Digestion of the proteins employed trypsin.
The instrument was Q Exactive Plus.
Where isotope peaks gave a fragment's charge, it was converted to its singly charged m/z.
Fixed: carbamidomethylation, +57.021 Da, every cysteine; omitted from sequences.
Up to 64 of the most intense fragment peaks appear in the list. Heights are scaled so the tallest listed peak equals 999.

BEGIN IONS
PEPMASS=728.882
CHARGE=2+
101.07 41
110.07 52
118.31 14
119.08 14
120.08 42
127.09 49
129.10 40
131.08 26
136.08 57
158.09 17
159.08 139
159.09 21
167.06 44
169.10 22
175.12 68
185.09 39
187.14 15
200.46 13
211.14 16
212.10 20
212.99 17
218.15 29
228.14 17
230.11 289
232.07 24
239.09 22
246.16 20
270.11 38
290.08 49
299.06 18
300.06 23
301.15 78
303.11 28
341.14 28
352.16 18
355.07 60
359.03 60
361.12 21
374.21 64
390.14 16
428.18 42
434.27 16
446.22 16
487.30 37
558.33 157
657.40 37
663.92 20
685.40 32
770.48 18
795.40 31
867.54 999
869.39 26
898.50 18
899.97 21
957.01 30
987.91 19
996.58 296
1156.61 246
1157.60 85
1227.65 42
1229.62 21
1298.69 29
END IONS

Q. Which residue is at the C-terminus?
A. It is arginine (R).

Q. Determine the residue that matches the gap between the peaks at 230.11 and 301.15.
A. The gap is 71.04, which matches alanine (A), residue mass 71.04.

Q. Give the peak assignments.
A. 131.08 is a2, 158.09 is y1-NH3, 159.08 is b2, 175.12 is y1, 211.14 is PL internal, 212.10 is b3-H2O, 230.11 is b3, 232.07 is AC internal, 246.16 is y2, 290.08 is CE internal, 301.15 is b4, 303.11 is AAC internal, 361.12 is ACE internal, 374.21 is y4, 434.27 is y9++, 487.30 is y5, 558.33 is y6, 657.40 is y7, 770.48 is y8, 867.54 is y9, 996.58 is y10, 1156.61 is y11, 1227.65 is y12, 1298.69 is y13

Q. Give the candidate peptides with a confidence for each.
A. SAAACEPLVALGAAR (confidence 99%)

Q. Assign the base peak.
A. Assignment for m/z 867.54: y9, i.e. the last 9 residues (PLVALGAAR), charge 1+.

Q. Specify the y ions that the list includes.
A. y1, y2, y4, y5, y6, y7, y8, y9, y10, y11, y12 and y13.